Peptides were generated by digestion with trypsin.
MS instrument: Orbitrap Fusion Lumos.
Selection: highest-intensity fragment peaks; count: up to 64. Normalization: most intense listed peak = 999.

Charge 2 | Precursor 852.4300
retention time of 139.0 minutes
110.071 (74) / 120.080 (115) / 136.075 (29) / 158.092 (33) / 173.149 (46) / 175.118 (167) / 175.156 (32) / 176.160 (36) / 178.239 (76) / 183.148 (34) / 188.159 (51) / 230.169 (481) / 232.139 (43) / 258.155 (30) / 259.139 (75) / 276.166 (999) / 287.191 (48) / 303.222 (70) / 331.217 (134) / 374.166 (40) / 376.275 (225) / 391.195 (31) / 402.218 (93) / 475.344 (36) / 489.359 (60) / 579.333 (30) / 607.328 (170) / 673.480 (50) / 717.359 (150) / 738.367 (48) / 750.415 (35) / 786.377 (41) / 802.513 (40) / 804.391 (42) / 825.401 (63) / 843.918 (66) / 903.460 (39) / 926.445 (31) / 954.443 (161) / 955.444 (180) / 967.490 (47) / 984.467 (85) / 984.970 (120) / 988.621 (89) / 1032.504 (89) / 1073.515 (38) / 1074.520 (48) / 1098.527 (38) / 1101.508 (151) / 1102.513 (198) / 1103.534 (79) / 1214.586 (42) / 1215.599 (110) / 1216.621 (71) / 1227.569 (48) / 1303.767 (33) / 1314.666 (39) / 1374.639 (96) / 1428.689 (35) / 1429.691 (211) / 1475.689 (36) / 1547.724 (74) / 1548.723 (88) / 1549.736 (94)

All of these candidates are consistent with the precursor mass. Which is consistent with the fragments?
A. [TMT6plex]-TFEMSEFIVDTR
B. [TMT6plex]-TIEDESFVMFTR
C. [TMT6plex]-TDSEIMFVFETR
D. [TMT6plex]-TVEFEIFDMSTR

Answer A: [TMT6plex]-TFEMSEFIVDTR. Matches (b and y ions) = 12 for A, 4 for B, 4 for C and 4 for D.

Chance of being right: 99%
Marked peaks: 120.08: immonium F; 158.09: y1-NH3; 175.12: y1; 230.17: cleaved tag; 258.16: y2-H2O; 259.14: y2-NH3; 276.17: y2; 303.22: a1; 331.22: b1; 374.17: y3-NH3; 391.20: y3; 579.33: a3; 607.33: b3; 738.37: b4; 750.42: y6; 825.40: b5; 843.92: precursor-NH3 2+; 926.45: a6; 954.44: b6; 955.44: b6 isotope; 1073.52: a7; 1074.52: a7 isotope; 1101.51: b7; 1102.51: b7 isotope; 1214.59: b8; 1428.69: b10